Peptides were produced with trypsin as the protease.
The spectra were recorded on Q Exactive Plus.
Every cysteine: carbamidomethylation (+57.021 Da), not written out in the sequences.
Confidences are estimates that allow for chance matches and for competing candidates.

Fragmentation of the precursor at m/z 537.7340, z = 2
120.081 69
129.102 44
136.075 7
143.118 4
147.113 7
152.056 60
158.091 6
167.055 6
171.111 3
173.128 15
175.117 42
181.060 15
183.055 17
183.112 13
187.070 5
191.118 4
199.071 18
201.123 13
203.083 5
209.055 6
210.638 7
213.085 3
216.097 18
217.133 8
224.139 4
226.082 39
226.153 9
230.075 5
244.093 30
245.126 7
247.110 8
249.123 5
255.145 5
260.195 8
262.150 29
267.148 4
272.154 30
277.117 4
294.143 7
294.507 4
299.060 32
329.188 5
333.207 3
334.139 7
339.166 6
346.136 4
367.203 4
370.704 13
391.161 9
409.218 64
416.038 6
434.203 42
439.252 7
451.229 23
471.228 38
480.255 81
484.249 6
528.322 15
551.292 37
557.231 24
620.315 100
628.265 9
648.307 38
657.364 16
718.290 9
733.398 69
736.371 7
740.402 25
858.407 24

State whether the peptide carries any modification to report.
Yes, the peptide carries phosphorylation on S4.

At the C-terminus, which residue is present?
R, that is, arginine.

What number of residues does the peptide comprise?
It has 9 residues.

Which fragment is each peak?
175.117: y1 +R; 262.150: y2 +S; 409.218: y3 +F; 480.255: y4 +A; 551.292: y5 +A; 718.290: y6 +S(ph); 244.093: b2 +EN; 158.091: y1-NH3; 245.126: y2-NH3; 620.315: y6-H3PO4; 733.398: y7-H3PO4; 367.203: y7-H3PO4^2; 226.082: b2-H2O; 339.166: b3-H2O; 216.097: a2; 120.081: immonium F

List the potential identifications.
ENLS(ph)AAFSR
How sure: almost certain

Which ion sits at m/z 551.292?
m/z 551.292: y5, the last 5 residues (AAFSR), charge 1+.

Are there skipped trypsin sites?
The peptide contains none.